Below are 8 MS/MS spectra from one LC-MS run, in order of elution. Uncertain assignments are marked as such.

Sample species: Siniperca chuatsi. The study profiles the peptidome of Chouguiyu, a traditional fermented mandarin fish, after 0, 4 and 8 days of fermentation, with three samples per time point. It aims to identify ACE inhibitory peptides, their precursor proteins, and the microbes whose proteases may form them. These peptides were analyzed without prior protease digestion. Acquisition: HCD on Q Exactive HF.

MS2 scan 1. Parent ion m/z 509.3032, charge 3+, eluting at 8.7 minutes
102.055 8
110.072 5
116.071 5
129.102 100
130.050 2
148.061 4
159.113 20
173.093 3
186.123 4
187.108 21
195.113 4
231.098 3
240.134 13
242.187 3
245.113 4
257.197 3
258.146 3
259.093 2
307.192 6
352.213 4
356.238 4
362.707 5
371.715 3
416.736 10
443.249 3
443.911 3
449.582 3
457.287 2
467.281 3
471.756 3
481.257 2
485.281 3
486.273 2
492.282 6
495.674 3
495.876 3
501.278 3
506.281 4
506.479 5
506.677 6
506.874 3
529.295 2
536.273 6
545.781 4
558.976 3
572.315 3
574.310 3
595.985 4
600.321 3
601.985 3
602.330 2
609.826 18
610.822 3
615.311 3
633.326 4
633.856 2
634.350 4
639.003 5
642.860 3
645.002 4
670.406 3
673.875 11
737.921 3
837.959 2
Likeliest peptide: LKQVKKEVKEEPA
Confidence: 80%
Explained peaks:
102.055 8 imm. E
110.072 5 n/a
116.071 5 n/a
129.102 100 n/a
130.050 2 n/a
148.061 4 n/a
159.113 20 n/a
173.093 3 n/a
186.123 4 n/a
187.108 21 y_2+
195.113 4 n/a
231.098 3 n/a
240.134 13 n/a
242.187 3 b_2+
245.113 4 n/a
257.197 3 n/a
258.146 3 n/a
259.093 2 n/a
307.192 6 n/a
352.213 4 n/a
356.238 4 n/a
362.707 5 n/a
371.715 3 n/a
416.736 10 n/a
443.249 3 n/a
443.911 3 n/a
449.582 3 n/a
457.287 2 n/a
467.281 3 n/a
471.756 3 n/a
481.257 2 n/a
485.281 3 n/a
486.273 2 n/a
492.282 6 n/a
495.674 3 n/a
495.876 3 n/a
501.278 3 n/a
506.281 4 n/a
506.479 5 n/a
506.677 6 n/a
506.874 3 n/a
529.295 2 y_9++
536.273 6 n/a
545.781 4 n/a
558.976 3 n/a
572.315 3 n/a
574.310 3 n/a
595.985 4 n/a
600.321 3 n/a
601.985 3 n/a
602.330 2 n/a
609.826 18 n/a
610.822 3 n/a
615.311 3 n/a
633.326 4 n/a
633.856 2 y_11-H2O++
634.350 4 y_11-NH3++
639.003 5 n/a
642.860 3 y_11++
645.002 4 n/a
670.406 3 b_11++
673.875 11 n/a
737.921 3 n/a
837.959 2 n/a

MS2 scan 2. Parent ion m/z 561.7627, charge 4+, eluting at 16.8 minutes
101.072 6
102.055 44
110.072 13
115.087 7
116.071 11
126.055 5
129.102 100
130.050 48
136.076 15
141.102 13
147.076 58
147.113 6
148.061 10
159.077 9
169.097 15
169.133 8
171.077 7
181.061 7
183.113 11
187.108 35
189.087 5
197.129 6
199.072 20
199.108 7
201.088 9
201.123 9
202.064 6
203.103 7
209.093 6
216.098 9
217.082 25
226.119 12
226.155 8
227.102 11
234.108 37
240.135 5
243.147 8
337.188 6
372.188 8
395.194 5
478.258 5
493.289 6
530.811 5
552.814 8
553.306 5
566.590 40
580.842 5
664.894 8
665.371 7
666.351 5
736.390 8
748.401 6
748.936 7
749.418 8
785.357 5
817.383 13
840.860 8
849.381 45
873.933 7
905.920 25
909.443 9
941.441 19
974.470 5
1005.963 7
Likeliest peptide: KVQHEM[+15.9949]EEAQERADIAESQ
Confidence: 90%
Theoretical neutral mass: 2243.0124 Da; Order not fixed by the main ion series: K1-H4, E5-D14
Explained peaks:
101.072 6 imm. Q
102.055 44 imm. E
110.072 13 imm. H
115.087 7 n/a
116.071 11 n/a
126.055 5 n/a
129.102 100 n/a
130.050 48 y_1-NH3+
136.076 15 n/a
141.102 13 n/a
147.076 58 y_1+
147.113 6 n/a
148.061 10 n/a
159.077 9 n/a
169.097 15 n/a
169.133 8 n/a
171.077 7 n/a
181.061 7 n/a
183.113 11 n/a
187.108 35 n/a
189.087 5 n/a
197.129 6 n/a
199.072 20 n/a
199.108 7 n/a
201.088 9 n/a
201.123 9 n/a
202.064 6 n/a
203.103 7 n/a
209.093 6 n/a
216.098 9 y_2-H2O+
217.082 25 y_2-NH3+
226.119 12 n/a
226.155 8 n/a
227.102 11 n/a
234.108 37 y_2+
240.135 5 n/a
243.147 8 n/a
337.188 6 n/a
372.188 8 n/a
395.194 5 n/a
478.258 5 n/a
493.289 6 b_4+
530.811 5 n/a
552.814 8 n/a
553.306 5 n/a
566.590 40 b_14+++
580.842 5 n/a
664.894 8 n/a
665.371 7 n/a
666.351 5 n/a
736.390 8 n/a
748.401 6 n/a
748.936 7 n/a
749.418 8 n/a
785.357 5 n/a
817.383 13 n/a
840.860 8 b_14-NH3++
849.381 45 b_14++
873.933 7 n/a
905.920 25 b_15++
909.443 9 n/a
941.441 19 b_16++
974.470 5 n/a
1005.963 7 b_17++

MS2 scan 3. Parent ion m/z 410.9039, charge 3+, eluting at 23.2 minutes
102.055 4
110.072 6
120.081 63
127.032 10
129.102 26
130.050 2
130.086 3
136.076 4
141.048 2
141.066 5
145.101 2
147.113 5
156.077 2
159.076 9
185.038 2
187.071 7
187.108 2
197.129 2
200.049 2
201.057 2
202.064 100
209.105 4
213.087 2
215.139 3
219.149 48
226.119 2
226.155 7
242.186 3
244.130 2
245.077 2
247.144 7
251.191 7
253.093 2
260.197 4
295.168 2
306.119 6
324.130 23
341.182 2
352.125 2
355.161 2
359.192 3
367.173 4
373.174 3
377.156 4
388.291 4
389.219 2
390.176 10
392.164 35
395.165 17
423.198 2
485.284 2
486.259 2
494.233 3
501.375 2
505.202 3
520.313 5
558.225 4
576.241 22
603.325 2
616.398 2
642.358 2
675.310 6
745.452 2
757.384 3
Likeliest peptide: DKEIEDLKIK
Confidence: 90%
Theoretical neutral mass: 1229.6867 Da; From protein: Troponin I (B9VJM2); Position in protein: 86-95; Order not fixed by the main ion series: D1-K2
Explained peaks:
102.055 4 imm. E
110.072 6 n/a
120.081 63 n/a
127.032 10 n/a
129.102 26 y_1-H2O+
130.050 2 n/a
130.086 3 y_1-NH3+
136.076 4 n/a
141.048 2 n/a
141.066 5 n/a
145.101 2 n/a
147.113 5 y_1+
156.077 2 n/a
159.076 9 n/a
185.038 2 n/a
187.071 7 n/a
187.108 2 n/a
197.129 2 n/a
200.049 2 n/a
201.057 2 n/a
202.064 100 n/a
209.105 4 n/a
213.087 2 n/a
215.139 3 n/a
219.149 48 n/a
226.119 2 b_2-H2O+
226.155 7 n/a
242.186 3 y_2-H2O+
244.130 2 b_2+
245.077 2 n/a
247.144 7 n/a
251.191 7 y_4++
253.093 2 n/a
260.197 4 y_2+
295.168 2 n/a
306.119 6 n/a
324.130 23 n/a
341.182 2 n/a
352.125 2 n/a
355.161 2 b_3-H2O+
359.192 3 n/a
367.173 4 n/a
373.174 3 b_3+
377.156 4 n/a
388.291 4 y_3+
389.219 2 n/a
390.176 10 n/a
392.164 35 n/a
395.165 17 n/a
423.198 2 n/a
485.284 2 y_8-H2O++
486.259 2 b_4+
494.233 3 n/a
501.375 2 y_4+
505.202 3 n/a
520.313 5 n/a
558.225 4 n/a
576.241 22 n/a
603.325 2 n/a
616.398 2 y_5+
642.358 2 n/a
675.310 6 n/a
745.452 2 y_6+
757.384 3 n/a

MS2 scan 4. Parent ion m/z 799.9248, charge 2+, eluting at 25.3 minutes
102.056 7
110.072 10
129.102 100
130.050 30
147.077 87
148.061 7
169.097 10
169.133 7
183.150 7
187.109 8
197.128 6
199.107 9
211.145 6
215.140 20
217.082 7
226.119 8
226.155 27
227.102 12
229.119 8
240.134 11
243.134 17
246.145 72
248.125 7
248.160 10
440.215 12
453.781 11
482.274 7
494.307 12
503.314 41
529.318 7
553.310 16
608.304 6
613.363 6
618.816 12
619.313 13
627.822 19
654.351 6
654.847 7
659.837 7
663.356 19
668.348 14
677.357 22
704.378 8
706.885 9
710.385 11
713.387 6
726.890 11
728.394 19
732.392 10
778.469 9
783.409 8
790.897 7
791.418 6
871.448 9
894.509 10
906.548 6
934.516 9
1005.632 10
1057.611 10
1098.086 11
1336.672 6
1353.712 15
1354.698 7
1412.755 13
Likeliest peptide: LEKNKDPLNDSVVQ
Confidence: 90%
Theoretical neutral mass: 1597.8312 Da; Order not fixed by the main ion series: L1-E2, K3-K5, P7-S11
Explained peaks:
102.056 7 imm. E
110.072 10 n/a
129.102 100 n/a
130.050 30 y_1-NH3+
147.077 87 y_1+
148.061 7 n/a
169.097 10 int. SV-H2O
169.133 7 n/a
183.150 7 int. PL-CO
187.109 8 int. SV
197.128 6 n/a
199.107 9 n/a
211.145 6 int. PL
215.140 20 a_2+
217.082 7 n/a
226.119 8 n/a
226.155 27 n/a
227.102 12 n/a
229.119 8 y_2-NH3+
240.134 11 n/a
243.134 17 b_2+
246.145 72 y_2+
248.125 7 n/a
248.160 10 n/a
440.215 12 int. DPLN
453.781 11 n/a
482.274 7 n/a
494.307 12 n/a
503.314 41 n/a
529.318 7 n/a
553.310 16 n/a
608.304 6 n/a
613.363 6 b_5+
618.816 12 b_11-H2O++
619.313 13 b_11-NH3++
627.822 19 b_11++
654.351 6 n/a
654.847 7 n/a
659.837 7 n/a
663.356 19 n/a
668.348 14 b_12-H2O++
677.357 22 b_12++
704.378 8 n/a
706.885 9 n/a
710.385 11 b_6-H2O+
713.387 6 n/a
726.890 11 b_13++
728.394 19 b_6+
732.392 10 n/a
778.469 9 n/a
783.409 8 n/a
790.897 7 n/a
791.418 6 prec-NH3++
871.448 9 y_8+
894.509 10 n/a
906.548 6 n/a
934.516 9 n/a
1005.632 10 n/a
1057.611 10 n/a
1098.086 11 n/a
1336.672 6 b_12-NH3+
1353.712 15 b_12+
1354.698 7 n/a
1412.755 13 n/a

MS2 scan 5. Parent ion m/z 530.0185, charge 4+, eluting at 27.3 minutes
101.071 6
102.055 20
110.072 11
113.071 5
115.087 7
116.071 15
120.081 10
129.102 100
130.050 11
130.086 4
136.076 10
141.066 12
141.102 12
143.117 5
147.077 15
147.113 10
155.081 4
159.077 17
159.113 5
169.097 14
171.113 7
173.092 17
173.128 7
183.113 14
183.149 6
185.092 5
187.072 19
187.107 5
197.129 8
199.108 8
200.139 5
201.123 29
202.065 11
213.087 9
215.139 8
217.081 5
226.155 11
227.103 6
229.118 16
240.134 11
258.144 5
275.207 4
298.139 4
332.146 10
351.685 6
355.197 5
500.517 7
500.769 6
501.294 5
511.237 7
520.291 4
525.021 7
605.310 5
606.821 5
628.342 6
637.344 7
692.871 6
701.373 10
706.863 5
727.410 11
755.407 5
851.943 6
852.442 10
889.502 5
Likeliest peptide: GEVEDSVQEARNAEEKAKK
Confidence: 90%
Theoretical neutral mass: 2116.0396 Da; Order not fixed by the main ion series: G1-E2, V3-E4, D5-V7, E9-A17
Explained peaks:
101.071 6 imm. Q
102.055 20 imm. E
110.072 11 n/a
113.071 5 n/a
115.087 7 n/a
116.071 15 n/a
120.081 10 n/a
129.102 100 y_1-H2O+
130.050 11 n/a
130.086 4 y_1-NH3+
136.076 10 n/a
141.066 12 n/a
141.102 12 n/a
143.117 5 n/a
147.077 15 n/a
147.113 10 y_1+
155.081 4 n/a
159.077 17 a_2+
159.113 5 n/a
169.097 14 n/a
171.113 7 n/a
173.092 17 n/a
173.128 7 n/a
183.113 14 n/a
183.149 6 n/a
185.092 5 n/a
187.072 19 b_2+
187.107 5 n/a
197.129 8 n/a
199.108 8 n/a
200.139 5 n/a
201.123 29 n/a
202.065 11 n/a
213.087 9 n/a
215.139 8 n/a
217.081 5 n/a
226.155 11 n/a
227.103 6 n/a
229.118 16 n/a
240.134 11 n/a
258.144 5 a_3+
275.207 4 y_2+
298.139 4 n/a
332.146 10 n/a
351.685 6 n/a
355.197 5 n/a
500.517 7 n/a
500.769 6 n/a
501.294 5 n/a
511.237 7 n/a
520.291 4 n/a
525.021 7 n/a
605.310 5 n/a
606.821 5 n/a
628.342 6 y_11-H2O++
637.344 7 y_11++
692.871 6 y_12-NH3++
701.373 10 y_12++
706.863 5 n/a
727.410 11 n/a
755.407 5 n/a
851.943 6 y_15++
852.442 10 y_15++ isotope
889.502 5 n/a

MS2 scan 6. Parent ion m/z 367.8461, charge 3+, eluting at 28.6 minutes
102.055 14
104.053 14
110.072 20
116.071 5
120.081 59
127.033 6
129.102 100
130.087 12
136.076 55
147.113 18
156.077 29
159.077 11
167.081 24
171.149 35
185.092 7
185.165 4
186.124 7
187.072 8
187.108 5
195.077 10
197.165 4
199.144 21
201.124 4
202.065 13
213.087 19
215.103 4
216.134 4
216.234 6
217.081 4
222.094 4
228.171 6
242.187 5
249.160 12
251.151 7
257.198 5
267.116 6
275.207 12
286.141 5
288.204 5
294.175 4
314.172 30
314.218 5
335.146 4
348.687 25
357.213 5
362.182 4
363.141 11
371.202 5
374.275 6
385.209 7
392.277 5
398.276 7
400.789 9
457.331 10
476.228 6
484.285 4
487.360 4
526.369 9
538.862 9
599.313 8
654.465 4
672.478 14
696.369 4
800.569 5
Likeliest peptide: EEFPDLSKH
Confidence: 99%
Theoretical neutral mass: 1100.5138 Da; From protein: creatine kinase (C7ASM1); Position in protein: 18-26; Order not fixed by the main ion series: E1-F3, S7-K8
Explained peaks:
102.055 14 a_1+
104.053 14 n/a
110.072 20 imm. H
116.071 5 n/a
120.081 59 imm. F
127.033 6 n/a
129.102 100 n/a
130.087 12 n/a
136.076 55 n/a
147.113 18 n/a
156.077 29 y_1+
159.077 11 n/a
167.081 24 n/a
171.149 35 n/a
185.092 7 n/a
185.165 4 n/a
186.124 7 n/a
187.072 8 n/a
187.108 5 n/a
195.077 10 n/a
197.165 4 n/a
199.144 21 n/a
201.124 4 n/a
202.065 13 n/a
213.087 19 n/a
215.103 4 n/a
216.134 4 n/a
216.234 6 n/a
217.081 4 n/a
222.094 4 n/a
228.171 6 n/a
242.187 5 n/a
249.160 12 n/a
251.151 7 n/a
257.198 5 n/a
267.116 6 n/a
275.207 12 n/a
286.141 5 n/a
288.204 5 n/a
294.175 4 n/a
314.172 30 n/a
314.218 5 n/a
335.146 4 n/a
348.687 25 y_6++
357.213 5 n/a
362.182 4 n/a
363.141 11 n/a
371.202 5 y_3+
374.275 6 n/a
385.209 7 n/a
392.277 5 n/a
398.276 7 n/a
400.789 9 n/a
457.331 10 n/a
476.228 6 n/a
484.285 4 y_4+
487.360 4 n/a
526.369 9 n/a
538.862 9 n/a
599.313 8 y_5+
654.465 4 n/a
672.478 14 n/a
696.369 4 y_6+
800.569 5 n/a
Another precursor seems to contribute: VVDADEMYLKGKLVKK, 5+, precursor 368.01. Ions: 147.113 is y_1+, 199.144 is b_2+, 275.207 is y_2+, 314.172 is b_3+, 374.275 is y_3+, 385.209 is b_4+, 487.360 is y_4+, 672.478 is y_6+, 800.569 is y_7+

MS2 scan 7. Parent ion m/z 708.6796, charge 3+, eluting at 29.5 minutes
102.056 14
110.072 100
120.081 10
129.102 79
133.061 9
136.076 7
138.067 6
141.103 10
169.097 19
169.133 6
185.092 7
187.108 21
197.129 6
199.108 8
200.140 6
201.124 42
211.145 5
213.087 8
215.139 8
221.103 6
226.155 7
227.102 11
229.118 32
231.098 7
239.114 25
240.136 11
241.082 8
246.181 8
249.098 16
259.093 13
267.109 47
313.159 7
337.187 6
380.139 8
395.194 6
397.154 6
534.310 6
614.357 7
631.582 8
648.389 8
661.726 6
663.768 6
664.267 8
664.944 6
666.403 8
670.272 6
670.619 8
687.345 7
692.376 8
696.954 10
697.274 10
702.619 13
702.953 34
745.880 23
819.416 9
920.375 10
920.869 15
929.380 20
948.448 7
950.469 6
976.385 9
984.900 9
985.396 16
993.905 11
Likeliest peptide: VEEEFPDLSKHNNHMAKV
Confidence: 90%
Theoretical neutral mass: 2123.0106 Da; From protein: creatine kinase (C7ASM1); Position in protein: 16-33; Order not fixed by the main ion series: V1-E2, P6-K10, H11-A16, K17-V18
Explained peaks:
102.056 14 imm. E
110.072 100 imm. H
120.081 10 imm. F
129.102 79 n/a
133.061 9 n/a
136.076 7 n/a
138.067 6 n/a
141.103 10 n/a
169.097 19 n/a
169.133 6 n/a
185.092 7 n/a
187.108 21 n/a
197.129 6 n/a
199.108 8 n/a
200.140 6 n/a
201.124 42 a_2+
211.145 5 n/a
213.087 8 n/a
215.139 8 n/a
221.103 6 n/a
226.155 7 n/a
227.102 11 n/a
229.118 32 b_2+
231.098 7 n/a
239.114 25 n/a
240.136 11 n/a
241.082 8 n/a
246.181 8 y_2+
249.098 16 n/a
259.093 13 n/a
267.109 47 n/a
313.159 7 n/a
337.187 6 n/a
380.139 8 n/a
395.194 6 n/a
397.154 6 n/a
534.310 6 n/a
614.357 7 n/a
631.582 8 n/a
648.389 8 n/a
661.726 6 n/a
663.768 6 n/a
664.267 8 n/a
664.944 6 n/a
666.403 8 n/a
670.272 6 n/a
670.619 8 n/a
687.345 7 n/a
692.376 8 n/a
696.954 10 n/a
697.274 10 n/a
702.619 13 n/a
702.953 34 n/a
745.880 23 y_13++
819.416 9 y_14++
920.375 10 n/a
920.869 15 n/a
929.380 20 n/a
948.448 7 n/a
950.469 6 y_8+
976.385 9 n/a
984.900 9 n/a
985.396 16 n/a
993.905 11 n/a

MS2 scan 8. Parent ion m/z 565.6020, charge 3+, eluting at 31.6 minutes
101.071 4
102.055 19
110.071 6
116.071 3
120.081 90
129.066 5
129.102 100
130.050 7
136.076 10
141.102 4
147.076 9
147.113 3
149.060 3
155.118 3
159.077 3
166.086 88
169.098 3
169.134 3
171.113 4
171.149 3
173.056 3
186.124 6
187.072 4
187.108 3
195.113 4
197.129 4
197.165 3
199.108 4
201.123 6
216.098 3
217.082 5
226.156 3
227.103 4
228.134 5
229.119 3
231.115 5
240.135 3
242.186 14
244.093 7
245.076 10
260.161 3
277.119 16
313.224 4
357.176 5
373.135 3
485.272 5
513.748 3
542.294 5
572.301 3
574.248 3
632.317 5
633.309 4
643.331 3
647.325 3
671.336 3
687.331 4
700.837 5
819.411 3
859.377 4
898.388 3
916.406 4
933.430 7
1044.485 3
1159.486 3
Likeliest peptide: LKAGDSDGDGKIGADEF
Confidence: 99%
Theoretical neutral mass: 1693.7795 Da; From protein: Parvalbumin (D2KQG1); Position in protein: 87-103; Order not fixed by the main ion series: L1-K2, G4-D5, G8-D9, I12-A14
Explained peaks:
101.071 4 int. AG-CO
102.055 19 imm. E
110.071 6 n/a
116.071 3 n/a
120.081 90 imm. F
129.066 5 int. AG
129.102 100 n/a
130.050 7 n/a
136.076 10 n/a
141.102 4 n/a
147.076 9 n/a
147.113 3 n/a
149.060 3 n/a
155.118 3 n/a
159.077 3 int. AD-CO
166.086 88 y_1+
169.098 3 n/a
169.134 3 n/a
171.113 4 int. IG
171.149 3 n/a
173.056 3 int. GD
186.124 6 int. GK
187.072 4 int. AD
187.108 3 n/a
195.113 4 n/a
197.129 4 n/a
197.165 3 n/a
199.108 4 n/a
201.123 6 n/a
216.098 3 n/a
217.082 5 int. DE-CO
226.156 3 n/a
227.103 4 n/a
228.134 5 n/a
229.119 3 n/a
231.115 5 n/a
240.135 3 n/a
242.186 14 b_2+
244.093 7 int. AGD
245.076 10 int. DE
260.161 3 n/a
277.119 16 y_2-H2O+
313.224 4 b_3+
357.176 5 int. IGAD
373.135 3 int. GADE
485.272 5 b_5+
513.748 3 b_11-H2O++
542.294 5 n/a
572.301 3 b_6+
574.248 3 n/a
632.317 5 n/a
633.309 4 n/a
643.331 3 b_14++
647.325 3 n/a
671.336 3 n/a
687.331 4 b_7+
700.837 5 b_15++
819.411 3 n/a
859.377 4 b_9+
898.388 3 b_10-H2O+
916.406 4 b_10+
933.430 7 y_9-H2O+
1044.485 3 b_11+
1159.486 3 n/a